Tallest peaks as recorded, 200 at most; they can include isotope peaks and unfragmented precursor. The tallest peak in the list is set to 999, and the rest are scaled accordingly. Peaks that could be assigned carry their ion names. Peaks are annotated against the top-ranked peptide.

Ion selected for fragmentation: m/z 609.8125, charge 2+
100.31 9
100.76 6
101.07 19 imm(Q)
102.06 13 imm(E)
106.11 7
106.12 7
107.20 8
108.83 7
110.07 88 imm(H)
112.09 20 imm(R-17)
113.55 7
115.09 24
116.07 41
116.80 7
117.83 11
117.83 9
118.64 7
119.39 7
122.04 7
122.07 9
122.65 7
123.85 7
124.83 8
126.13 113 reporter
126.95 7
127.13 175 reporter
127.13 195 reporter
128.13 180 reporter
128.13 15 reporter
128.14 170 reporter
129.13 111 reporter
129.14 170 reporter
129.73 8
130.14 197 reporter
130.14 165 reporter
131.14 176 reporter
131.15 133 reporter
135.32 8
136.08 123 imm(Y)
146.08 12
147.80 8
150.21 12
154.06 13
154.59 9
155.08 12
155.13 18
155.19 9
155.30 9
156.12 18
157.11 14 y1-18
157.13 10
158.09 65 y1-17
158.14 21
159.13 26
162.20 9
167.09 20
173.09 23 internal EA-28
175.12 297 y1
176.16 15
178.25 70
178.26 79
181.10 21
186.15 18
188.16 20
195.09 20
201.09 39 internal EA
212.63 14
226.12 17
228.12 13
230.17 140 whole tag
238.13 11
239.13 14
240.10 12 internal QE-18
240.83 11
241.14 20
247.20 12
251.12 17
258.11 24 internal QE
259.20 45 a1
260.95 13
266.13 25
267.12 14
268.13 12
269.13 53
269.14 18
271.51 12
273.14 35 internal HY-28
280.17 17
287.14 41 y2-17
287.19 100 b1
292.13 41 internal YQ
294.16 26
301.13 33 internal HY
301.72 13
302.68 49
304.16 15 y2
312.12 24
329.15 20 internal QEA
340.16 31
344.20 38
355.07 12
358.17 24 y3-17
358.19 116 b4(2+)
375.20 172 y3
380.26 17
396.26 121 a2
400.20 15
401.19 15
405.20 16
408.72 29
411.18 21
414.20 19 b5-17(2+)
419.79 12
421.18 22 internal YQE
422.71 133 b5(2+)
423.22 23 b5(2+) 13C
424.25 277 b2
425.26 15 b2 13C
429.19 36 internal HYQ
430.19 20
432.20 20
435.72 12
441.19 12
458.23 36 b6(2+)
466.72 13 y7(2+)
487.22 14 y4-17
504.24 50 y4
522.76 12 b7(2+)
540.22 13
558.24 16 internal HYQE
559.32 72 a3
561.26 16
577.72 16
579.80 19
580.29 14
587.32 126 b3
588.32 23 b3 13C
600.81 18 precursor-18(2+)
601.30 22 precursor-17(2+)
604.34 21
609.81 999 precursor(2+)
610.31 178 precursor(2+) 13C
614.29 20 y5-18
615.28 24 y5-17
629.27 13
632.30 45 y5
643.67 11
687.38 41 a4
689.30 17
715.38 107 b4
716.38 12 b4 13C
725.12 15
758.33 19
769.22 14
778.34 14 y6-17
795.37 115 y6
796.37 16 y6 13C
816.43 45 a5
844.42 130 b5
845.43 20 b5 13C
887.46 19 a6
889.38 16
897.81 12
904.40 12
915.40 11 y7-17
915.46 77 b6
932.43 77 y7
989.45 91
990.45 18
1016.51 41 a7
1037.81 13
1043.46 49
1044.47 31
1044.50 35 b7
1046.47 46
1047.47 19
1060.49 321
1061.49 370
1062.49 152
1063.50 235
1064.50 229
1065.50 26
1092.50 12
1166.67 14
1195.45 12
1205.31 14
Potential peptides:
  (tmt)-GHYQEAER (99%)
Monoisotopic mass: 1217.5992 Da
Precursor error: +9.2 ppm
Bonds covered: 7 of 7
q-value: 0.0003
Protein match: histidine kinase (Dhaf_1240, B8G182)

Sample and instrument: This sample is of Desulfitobacterium hafniense DCB-2 origin. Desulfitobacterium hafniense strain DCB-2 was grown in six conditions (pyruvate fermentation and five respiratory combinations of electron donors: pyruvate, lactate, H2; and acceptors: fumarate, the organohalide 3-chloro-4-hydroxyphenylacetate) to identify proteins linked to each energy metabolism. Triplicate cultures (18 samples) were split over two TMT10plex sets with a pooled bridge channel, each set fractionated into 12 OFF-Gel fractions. The sample: strain: DCB-2; material: cells; extract: OFF-Gel peptide fraction; fraction: 05. Proteins were digested with trypsin. How were the spectra acquired? On Orbitrap Fusion Lumos, using HCD.